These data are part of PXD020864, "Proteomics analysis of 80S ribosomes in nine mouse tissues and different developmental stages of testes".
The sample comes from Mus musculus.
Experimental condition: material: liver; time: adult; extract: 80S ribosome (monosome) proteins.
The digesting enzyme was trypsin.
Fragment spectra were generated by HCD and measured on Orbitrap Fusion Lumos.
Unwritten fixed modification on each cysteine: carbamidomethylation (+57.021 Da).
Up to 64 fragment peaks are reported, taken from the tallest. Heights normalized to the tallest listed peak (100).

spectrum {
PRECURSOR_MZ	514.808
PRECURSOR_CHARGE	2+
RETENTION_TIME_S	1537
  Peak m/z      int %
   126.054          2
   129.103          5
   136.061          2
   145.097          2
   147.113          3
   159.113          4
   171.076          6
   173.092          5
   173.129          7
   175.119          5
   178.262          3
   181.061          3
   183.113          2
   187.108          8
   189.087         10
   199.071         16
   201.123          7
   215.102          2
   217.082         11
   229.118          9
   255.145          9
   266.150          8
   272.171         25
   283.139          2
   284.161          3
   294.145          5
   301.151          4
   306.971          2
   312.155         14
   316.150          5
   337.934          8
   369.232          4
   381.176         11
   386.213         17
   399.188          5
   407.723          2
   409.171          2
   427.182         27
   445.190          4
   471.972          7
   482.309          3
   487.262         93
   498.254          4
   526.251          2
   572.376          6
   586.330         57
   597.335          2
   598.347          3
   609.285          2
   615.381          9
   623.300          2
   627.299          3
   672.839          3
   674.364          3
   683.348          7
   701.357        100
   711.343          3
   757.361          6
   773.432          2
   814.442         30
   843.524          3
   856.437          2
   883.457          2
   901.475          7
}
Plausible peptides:
#1 VSNLPTVK[+43.0058]K (long shot)
Observed mass: 1027.601 Da
Fragment ions: y1 147.113 | y5 615.381 | b2 187.108 | b3 301.151 | y1-H2O 129.103 | y5-NH3 598.347 | b3-H2O 283.139 | a2 159.113